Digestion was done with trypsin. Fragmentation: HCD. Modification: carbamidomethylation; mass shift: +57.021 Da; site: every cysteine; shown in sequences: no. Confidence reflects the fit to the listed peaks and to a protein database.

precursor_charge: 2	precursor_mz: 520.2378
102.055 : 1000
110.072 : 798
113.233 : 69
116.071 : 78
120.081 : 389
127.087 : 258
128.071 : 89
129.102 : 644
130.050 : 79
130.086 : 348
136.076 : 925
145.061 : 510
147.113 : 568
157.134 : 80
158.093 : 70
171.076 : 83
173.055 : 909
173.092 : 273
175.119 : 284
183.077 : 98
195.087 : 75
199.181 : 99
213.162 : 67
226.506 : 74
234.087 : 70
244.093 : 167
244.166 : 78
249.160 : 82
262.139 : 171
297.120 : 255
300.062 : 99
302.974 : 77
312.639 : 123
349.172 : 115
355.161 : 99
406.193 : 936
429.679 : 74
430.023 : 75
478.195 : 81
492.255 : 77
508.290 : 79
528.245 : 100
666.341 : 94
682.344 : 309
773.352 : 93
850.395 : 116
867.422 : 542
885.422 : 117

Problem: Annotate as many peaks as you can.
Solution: 102.055 is imm. E, 129.102 is y1-H2O, 130.086 is y1-NH3, 136.076 is imm. Y, 145.061 is a1, 147.113 is y1, 173.055 is b1, 195.087 is y4-NH3++, 244.093 is b2, 262.139 is y2, 349.172 is y3, 406.193 is y4, 682.344 is y6, 850.395 is y8-NH3, 867.422 is y8

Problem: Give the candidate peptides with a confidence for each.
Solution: [Carbamyl]-EANYIGSDK
Posterior probability: 0.99
Lower-ranked matches: n/a

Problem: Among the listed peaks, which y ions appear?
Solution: y1, y2, y3, y4, y6 and y8.

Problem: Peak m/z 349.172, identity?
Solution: The peak at m/z 349.172 is the ion y3, which here means the last 3 residues (SDK), charge 1+.